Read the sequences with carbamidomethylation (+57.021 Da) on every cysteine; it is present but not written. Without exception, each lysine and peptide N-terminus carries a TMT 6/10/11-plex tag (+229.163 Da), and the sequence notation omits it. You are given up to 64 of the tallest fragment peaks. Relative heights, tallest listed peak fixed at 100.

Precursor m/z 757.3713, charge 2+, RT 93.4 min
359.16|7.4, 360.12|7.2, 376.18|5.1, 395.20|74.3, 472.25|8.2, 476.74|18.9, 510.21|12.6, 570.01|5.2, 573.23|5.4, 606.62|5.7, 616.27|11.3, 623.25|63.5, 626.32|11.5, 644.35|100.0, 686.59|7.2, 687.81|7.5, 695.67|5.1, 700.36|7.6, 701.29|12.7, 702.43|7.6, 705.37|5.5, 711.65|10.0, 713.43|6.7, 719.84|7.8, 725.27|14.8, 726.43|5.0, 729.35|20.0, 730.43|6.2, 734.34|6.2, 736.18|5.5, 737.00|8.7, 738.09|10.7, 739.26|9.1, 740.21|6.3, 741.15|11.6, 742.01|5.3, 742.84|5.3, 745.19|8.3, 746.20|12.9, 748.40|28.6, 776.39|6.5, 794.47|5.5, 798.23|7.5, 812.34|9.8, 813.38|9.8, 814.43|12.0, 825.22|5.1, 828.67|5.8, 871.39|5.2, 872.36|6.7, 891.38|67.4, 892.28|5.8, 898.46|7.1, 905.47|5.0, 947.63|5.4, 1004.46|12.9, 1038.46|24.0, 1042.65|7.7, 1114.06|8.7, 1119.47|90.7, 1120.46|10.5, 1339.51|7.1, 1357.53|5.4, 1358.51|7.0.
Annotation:
395.20 → y3
510.21 → y4
616.27 → b3
623.25 → y5
776.39 → b4
891.38 → b5
892.28 → b5+i
898.46 → y7
1004.46 → b6
1119.47 → b7
1120.46 → b7+i
1339.51 → b9
Peptide: CLICDIDGYR
Confidence in the match: 99%
Modifications: only the fixed ones
Mass error: +0.8 ppm
Share of listed intensity explained: 40%
Cleavages seen: 6 of 9
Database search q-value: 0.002
Protein: Collagen alpha-1(IV) chain (COL4A1, P02462)
Protein positions: 467-476
Order not shown by the fragments: C1-I3, G8-Y9

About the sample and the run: The analysed material came from Homo sapiens. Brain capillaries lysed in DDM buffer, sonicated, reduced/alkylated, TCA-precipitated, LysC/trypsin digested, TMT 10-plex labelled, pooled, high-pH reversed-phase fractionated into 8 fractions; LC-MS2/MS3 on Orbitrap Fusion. Proteins were proteolysed with trypsin. The instrument in this experiment was Orbitrap Fusion; ions were fragmented by CID. Fragment masses are of low resolution, good to about 0.5 m/z.